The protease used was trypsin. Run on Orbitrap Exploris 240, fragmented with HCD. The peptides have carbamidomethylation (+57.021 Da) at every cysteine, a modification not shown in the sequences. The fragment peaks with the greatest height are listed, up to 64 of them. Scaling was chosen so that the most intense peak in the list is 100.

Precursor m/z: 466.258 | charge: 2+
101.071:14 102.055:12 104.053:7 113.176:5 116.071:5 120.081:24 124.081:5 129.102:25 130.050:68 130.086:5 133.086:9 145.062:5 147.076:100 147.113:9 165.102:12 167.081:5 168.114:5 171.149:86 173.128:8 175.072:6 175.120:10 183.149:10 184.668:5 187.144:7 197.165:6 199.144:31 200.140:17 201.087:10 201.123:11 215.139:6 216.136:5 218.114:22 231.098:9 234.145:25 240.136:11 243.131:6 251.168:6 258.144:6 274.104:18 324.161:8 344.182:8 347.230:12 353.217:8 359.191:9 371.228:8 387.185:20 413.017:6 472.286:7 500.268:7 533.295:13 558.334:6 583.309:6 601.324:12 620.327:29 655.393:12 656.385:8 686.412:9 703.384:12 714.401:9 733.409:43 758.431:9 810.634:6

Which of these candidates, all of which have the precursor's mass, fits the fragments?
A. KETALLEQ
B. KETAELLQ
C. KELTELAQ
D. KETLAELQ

KELTELAQ, labeled C. Count the b and y ions that match: 4 for A, 3 for B, 6 for C and 4 for D.

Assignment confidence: high, 99%
Fragment annotation: 147.08: y1+, 218.11: y2+, 258.14: b2+, 371.23: b3+, 601.32: b5+, 714.40: b6+, 130.05: y1-NH3+, 201.09: y2-NH3+, 240.14: b2-H2O+, 353.22: b3-H2O+, 583.31: b5-H2O+, 686.41: a6+, 344.18: internal-ELT, 101.07: Imm-Q, 102.06: Imm-E